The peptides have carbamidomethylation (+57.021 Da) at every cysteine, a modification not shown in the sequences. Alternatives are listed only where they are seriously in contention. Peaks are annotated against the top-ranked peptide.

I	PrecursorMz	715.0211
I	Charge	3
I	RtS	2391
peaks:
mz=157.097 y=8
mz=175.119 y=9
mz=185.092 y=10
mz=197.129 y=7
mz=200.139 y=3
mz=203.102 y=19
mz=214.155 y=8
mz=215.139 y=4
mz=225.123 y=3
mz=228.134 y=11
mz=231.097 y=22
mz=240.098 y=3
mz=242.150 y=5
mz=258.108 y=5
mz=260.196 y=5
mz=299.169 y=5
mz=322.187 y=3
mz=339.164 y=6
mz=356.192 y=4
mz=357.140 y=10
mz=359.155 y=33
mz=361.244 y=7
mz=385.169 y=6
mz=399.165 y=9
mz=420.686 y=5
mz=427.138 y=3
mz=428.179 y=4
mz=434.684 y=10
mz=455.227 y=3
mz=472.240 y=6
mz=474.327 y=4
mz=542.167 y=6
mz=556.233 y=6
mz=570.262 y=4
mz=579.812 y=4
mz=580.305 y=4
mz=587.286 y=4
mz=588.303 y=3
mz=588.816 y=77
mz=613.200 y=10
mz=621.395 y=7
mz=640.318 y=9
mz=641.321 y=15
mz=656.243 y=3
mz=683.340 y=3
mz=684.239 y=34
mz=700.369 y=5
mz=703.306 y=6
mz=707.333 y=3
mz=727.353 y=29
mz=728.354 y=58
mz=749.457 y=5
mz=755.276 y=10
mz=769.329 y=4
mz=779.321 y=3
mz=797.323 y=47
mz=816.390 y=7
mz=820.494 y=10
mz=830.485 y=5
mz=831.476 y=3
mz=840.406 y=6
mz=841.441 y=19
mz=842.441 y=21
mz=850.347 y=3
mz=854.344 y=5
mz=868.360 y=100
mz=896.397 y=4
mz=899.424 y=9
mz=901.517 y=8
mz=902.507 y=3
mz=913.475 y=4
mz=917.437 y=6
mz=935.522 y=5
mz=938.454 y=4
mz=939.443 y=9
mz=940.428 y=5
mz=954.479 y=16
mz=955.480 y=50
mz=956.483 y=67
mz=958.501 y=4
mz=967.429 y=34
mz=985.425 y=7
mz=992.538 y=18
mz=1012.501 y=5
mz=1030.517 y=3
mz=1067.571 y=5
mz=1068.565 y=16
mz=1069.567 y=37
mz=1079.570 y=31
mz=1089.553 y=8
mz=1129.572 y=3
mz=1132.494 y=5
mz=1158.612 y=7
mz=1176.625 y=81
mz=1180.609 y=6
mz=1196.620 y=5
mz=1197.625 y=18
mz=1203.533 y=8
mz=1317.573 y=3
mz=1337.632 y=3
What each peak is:
y2 +IK	260.196
y3 +T	361.244
y4 +L	474.327
y5 +F	621.395
y6 +Q	749.457
y7 +A	820.494
y8 +D	935.522
y9 +G	992.538
y10 +S	1079.570
y11 +P	1176.625
y11++	588.816
b3 +CEH	427.138
b4 +D	542.167
b5 +A	613.200
b6 +A	684.239
b7 +L	797.323
b7++	399.165
b8 +A	868.360
b8++	434.684
b9 +V	967.429
y11-H2O	1158.612
y11-H2O++	579.812
y11-NH3++	580.305
b8-H2O	850.347
a6	656.243
a7	769.329
int PS-CO	157.097
int PS	185.092
int VP	197.129
int LT	215.139
int DAA	258.108
int PSGD	357.140
int PSGDA	428.179
int PSGDAQ	556.233
First choice: CEHDAALAVPSGDAQFLTIK
Est. probability: 99%
Mods: only the fixed ones; Chemical formula: C93H147N25O31S; Matched intensity: 46%; Source protein: Eukaryotic translation initiation factor 3 subunit D (NEZAVI_LOCUS565, A0A9P0E2V2); Protein positions: 373-392; Species: Nezara viridula; Measured neutral mass: 2142.041 Da; Stretches of unproven order: C1-H3, I19-K20
Looks chimeric with: INAFDYLECSAK (2+), giving b2 228.134, b3 299.169, y6 707.333, y8 985.425, y9 1132.494, y10 1203.533, y11 1317.573

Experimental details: The sample was obtained from Nezara viridula. Salivary glands from four mature females dissected, crushed and sonicated in extraction buffer; reduced, alkylated, cleaned up with a 2D Clean-Up Kit, digested in solution with trypsin; LC-MS/MS on Q Exactive Plus, positive ion mode. Conditions of this sample: material: salivary glands; sex and stage: mature female; extract: soluble protein extract, trypsin digest. Enzyme used for proteolysis: trypsin. For these measurements the instrument was Q Exactive Plus.